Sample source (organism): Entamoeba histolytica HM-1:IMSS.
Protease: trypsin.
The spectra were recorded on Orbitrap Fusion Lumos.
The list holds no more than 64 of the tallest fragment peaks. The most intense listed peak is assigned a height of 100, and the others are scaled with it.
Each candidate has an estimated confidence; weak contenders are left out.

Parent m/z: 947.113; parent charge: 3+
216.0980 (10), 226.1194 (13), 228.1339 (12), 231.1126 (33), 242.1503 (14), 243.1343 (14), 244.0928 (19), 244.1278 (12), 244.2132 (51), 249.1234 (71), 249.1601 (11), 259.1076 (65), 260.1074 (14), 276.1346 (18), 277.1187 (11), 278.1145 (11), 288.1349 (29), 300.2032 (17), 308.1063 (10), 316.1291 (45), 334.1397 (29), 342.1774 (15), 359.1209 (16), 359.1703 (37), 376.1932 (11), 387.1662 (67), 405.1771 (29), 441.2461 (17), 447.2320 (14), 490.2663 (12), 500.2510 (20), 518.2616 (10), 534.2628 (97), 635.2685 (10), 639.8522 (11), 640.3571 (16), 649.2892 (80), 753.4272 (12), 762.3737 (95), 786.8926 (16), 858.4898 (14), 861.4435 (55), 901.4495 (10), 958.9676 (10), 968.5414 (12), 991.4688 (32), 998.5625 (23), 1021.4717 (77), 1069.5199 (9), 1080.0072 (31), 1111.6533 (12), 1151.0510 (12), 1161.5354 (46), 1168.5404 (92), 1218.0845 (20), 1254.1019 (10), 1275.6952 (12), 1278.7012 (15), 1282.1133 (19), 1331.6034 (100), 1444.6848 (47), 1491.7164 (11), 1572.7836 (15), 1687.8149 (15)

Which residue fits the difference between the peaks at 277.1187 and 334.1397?
The gap amounts to 57.0210; the matching residue is glycine (G) at residue mass 57.0215.

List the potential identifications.
EFGALYNEDLDKLYFC(cam)VIDSANSR 99%

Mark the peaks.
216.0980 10 internal NE-CO
226.1194 13 ?
228.1339 12 ?
231.1126 33 ?
242.1503 14 internal GAL
243.1343 14 ?
244.0928 19 internal NE
244.1278 12 internal DK
244.2132 51 ?
249.1234 71 a2
249.1601 11 ?
259.1076 65 b2-H2O
260.1074 14 internal C(cam)V
276.1346 18 internal FGA
277.1187 11 b2
278.1145 11 internal YN
288.1349 29 ?
300.2032 17 ?
308.1063 10 internal FC(cam)
316.1291 45 b3-H2O
334.1397 29 b3
342.1774 15 ?
359.1209 16 internal NED
359.1703 37 y3-NH3
376.1932 11 y3
387.1662 67 b4-H2O
405.1771 29 b4
441.2461 17 ?
447.2320 14 y4
490.2663 12 a5
500.2510 20 b5-H2O
518.2616 10 b5
534.2628 97 y5
635.2685 10 ?
639.8522 11 ?
640.3571 16 ?
649.2892 80 y6
753.4272 12 ?
762.3737 95 y7
786.8926 16 y13^2
858.4898 14 ?
861.4435 55 y8
901.4495 10 ?
958.9676 10 ?
968.5414 12 ?
991.4688 32 ?
998.5625 23 ?
1021.4717 77 y9
1069.5199 9 ?
1080.0072 31 y18^2
1111.6533 12 ?
1151.0510 12 ?
1161.5354 46 y19^2
1168.5404 92 y10
1218.0845 20 y20^2
1254.1019 10 ?
1275.6952 12 ?
1278.7012 15 ?
1282.1133 19 y22^2
1331.6034 100 y11
1444.6848 47 y12
1491.7164 11 ?
1572.7836 15 y13
1687.8149 15 y14

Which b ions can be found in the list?
b2, b3, b4 and b5.

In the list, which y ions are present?
y3, y4, y5, y6, y7, y8, y9, y10, y11, y12, y13, y14, y18, y19, y20 and y22.